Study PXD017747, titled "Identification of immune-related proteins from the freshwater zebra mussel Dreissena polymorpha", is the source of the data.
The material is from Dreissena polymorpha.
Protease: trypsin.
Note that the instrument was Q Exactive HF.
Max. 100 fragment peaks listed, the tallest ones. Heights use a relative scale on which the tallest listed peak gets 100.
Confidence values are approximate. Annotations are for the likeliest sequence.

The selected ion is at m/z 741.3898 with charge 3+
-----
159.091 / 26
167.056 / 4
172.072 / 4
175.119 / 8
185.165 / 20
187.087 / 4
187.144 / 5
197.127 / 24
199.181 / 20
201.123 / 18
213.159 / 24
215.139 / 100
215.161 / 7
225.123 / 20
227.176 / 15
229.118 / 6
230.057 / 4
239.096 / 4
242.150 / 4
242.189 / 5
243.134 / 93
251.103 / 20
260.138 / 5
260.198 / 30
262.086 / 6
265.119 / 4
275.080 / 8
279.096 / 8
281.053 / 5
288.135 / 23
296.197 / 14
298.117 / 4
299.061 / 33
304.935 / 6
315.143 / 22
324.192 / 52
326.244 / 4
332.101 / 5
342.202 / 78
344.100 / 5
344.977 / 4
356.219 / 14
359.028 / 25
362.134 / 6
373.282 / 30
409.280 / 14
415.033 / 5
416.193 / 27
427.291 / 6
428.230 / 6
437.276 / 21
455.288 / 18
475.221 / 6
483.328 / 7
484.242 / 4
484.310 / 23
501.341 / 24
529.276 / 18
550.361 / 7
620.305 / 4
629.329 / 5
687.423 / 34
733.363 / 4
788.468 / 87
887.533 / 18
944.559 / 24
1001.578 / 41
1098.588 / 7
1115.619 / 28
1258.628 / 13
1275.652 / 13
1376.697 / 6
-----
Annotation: 159.091 -> imm. W, 172.072 -> NG internal, 185.165 -> LV-CO internal, 187.144 -> y3++, 199.181 -> LL-CO internal, 201.123 -> VT internal, 213.159 -> LV internal, 215.139 -> a2, 225.123 -> b2-H2O, 227.176 -> LL internal, 229.118 -> LD internal, 242.150 -> QL internal, 242.189 -> y2-H2O, 243.134 -> b2, 251.103 -> DY-CO internal, 260.138 -> TW-CO internal, 260.198 -> y2, 262.086 -> TC[Carbamidomethyl] internal, 265.119 -> YT internal, 275.080 -> C[Carbamidomethyl]N internal, 279.096 -> DY internal, 288.135 -> TW internal, 315.143 -> WQ internal, 324.192 -> b3-H2O, 326.244 -> LVL internal, 332.101 -> C[Carbamidomethyl]NG internal, 342.202 -> b3, 373.282 -> y3, 416.193 -> TWQ internal, 427.291 -> a4, 428.230 -> WQL internal, 437.276 -> b4-H2O, 455.288 -> b4, 483.328 -> y4-H2O, 484.310 -> y4-NH3, 501.341 -> y4, 529.276 -> TWQL internal, 550.361 -> b5-H2O, 629.329 -> y11-H2O++, 687.423 -> y5, 788.468 -> y6, 887.533 -> y7, 944.559 -> y8, 1001.578 -> y9, 1098.588 -> y10-NH3, 1115.619 -> y10, 1258.628 -> y11-NH3, 1275.652 -> y11, 1376.697 -> y12
Ranked matches: {"ELVLLDYTC[Carbamidomethyl]NGGVTWQLLK": "secure"}
Mods: carbamidomethylation on C9
Elemental formula: C101H160N24O30S
Theoretical neutral mass: 2221.1453 Da
Error: +1.0 ppm
Share of listed intensity explained: 84%
Cleavages seen: 14 of 18
Taxon: Dreissena polymorpha
Precursor neutral mass: 2221.148 Da
Residues whose order the peaks leave open: E1-L2, L5-Y7, L18-K19